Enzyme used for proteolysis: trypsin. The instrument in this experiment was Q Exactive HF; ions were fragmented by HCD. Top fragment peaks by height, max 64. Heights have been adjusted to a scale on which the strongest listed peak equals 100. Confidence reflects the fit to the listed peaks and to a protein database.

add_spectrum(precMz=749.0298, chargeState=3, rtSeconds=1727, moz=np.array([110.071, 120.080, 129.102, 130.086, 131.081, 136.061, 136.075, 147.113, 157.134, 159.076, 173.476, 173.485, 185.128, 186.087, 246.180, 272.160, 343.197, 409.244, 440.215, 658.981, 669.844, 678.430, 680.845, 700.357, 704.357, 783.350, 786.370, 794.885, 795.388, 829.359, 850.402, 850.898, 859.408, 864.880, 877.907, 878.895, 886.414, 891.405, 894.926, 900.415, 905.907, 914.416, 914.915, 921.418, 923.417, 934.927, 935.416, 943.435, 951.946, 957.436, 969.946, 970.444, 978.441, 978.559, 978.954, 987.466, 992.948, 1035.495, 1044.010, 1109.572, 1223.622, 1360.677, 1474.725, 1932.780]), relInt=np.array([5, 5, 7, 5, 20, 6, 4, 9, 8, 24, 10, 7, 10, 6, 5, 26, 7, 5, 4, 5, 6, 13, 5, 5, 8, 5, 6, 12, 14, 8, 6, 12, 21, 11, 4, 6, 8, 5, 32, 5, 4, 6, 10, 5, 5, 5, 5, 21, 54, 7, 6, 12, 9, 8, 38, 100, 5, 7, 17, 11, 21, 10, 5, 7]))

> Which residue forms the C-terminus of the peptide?
K (lysine).

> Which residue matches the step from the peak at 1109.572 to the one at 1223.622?
The step is 114.050; asparagine (N) has residue mass 114.043 and matches it.

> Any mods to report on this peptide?
No, there is none to report.

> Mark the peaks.
147.113: y1 +K
246.180: y2 +V
409.244: y3 +Y
678.430: y5 +RL
1109.572: y9
1223.622: y10 +N
1360.677: y11 +H
680.845: y11^2
1474.725: y12 +N
794.885: y13^2 +N
859.408: y14^2 +E
894.926: y15^2 +A
951.946: y16^2 +N
987.466: y17^2 +A
1044.010: y18^2 +I
159.076: b2 +SA
272.160: b3 +I
343.197: b4 +A
129.102: y1-H2O
130.086: y1-NH3
786.370: y13-NH3^2
850.402: y14-H2O^2
850.898: y14-NH3^2
886.414: y15-NH3^2
943.435: y16-NH3^2
978.954: y17-NH3^2
1035.495: y18-NH3^2
440.215: b5-NH3
131.081: a2
157.134: internal AI-CO
185.128: internal AI
186.087: internal AN
110.071: imm H
136.075: imm Y
795.388: y13^2 isotope

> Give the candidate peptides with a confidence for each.
SAIANAENNHNMNADRLYVK
ID confidence: very strong